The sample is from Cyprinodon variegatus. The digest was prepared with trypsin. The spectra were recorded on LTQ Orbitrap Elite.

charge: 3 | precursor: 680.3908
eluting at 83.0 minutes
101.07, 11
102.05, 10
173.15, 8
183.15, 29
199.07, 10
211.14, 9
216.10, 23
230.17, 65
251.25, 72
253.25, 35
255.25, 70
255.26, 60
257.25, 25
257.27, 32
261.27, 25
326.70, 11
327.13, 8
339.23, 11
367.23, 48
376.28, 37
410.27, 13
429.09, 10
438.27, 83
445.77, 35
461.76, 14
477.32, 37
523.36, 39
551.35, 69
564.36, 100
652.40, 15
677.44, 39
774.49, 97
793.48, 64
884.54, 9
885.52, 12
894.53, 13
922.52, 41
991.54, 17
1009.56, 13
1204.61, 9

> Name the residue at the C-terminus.
Lysine, symbol K.

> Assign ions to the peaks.
mz,ion
376.28,y1 +K[TMT6plex]
477.32,y2 +T
564.36,y3 +S
677.44,y4 +I
774.49,y5 +P
367.23,b1 +[TMT6plex]-H
438.27,b2 +A
551.35,b3 +I
793.48,b5 +EL
922.52,b6 +E
461.76,b6^2+
1009.56,b7 +S
884.54,y6-H2O
885.52,y6-NH3
991.54,b7-H2O
339.23,a1
410.27,a2
523.36,a3
894.53,a6
183.15,internal-PI-CO
211.14,internal-PI
216.10,internal-SQ
101.07,imm. Q
102.05,imm. E
230.17,tag ion

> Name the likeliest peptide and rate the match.
* [TMT6plex]-HAIELESQQPISTK[TMT6plex] (prob. 99%)